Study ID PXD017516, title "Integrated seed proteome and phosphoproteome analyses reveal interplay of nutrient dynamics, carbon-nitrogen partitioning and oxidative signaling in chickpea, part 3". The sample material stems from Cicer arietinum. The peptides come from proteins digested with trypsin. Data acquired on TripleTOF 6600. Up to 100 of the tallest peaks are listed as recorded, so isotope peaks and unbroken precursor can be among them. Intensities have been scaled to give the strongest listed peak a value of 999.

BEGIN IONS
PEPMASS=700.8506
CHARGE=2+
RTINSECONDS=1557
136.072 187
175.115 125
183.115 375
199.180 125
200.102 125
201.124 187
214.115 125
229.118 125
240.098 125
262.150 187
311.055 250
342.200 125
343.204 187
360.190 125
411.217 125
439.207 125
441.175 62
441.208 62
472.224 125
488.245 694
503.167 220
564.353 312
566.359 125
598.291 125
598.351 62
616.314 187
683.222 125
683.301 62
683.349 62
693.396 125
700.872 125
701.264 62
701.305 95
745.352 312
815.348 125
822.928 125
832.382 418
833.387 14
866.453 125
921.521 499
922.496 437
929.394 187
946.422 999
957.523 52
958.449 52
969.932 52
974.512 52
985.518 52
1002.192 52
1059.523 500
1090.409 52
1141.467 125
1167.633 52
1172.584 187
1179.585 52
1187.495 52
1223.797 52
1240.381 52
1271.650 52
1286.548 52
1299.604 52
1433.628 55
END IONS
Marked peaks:
- 946.422: y8
- 488.245: y4
- 1059.523: y9
- 832.382: y7
- 745.352: y6
- 201.124: a2
- 262.150: y2
- 616.314: y5
- 929.394: y8-NH3
- 1172.584: y10
- 229.118: b2
- 342.200: b3
- 598.291: y5-H2O
- 815.348: y7-NH3
- 833.387: y7 13C
Leading candidate: LDLLNSEQPESR (confidence 0.90)
Precursor mass error: -5.5 ppm; Cleavages seen: 8 of 11; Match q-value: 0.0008; Protein: Glucosidase 2 subunit beta (LOC101512556, A0A1S2YJ42); Protein positions: 616-627; Protein's organism: Cicer arietinum; Neutral mass: 1399.687 Da; Order not fixed by the main ion series: L1-D2, P9-E10, S11-R12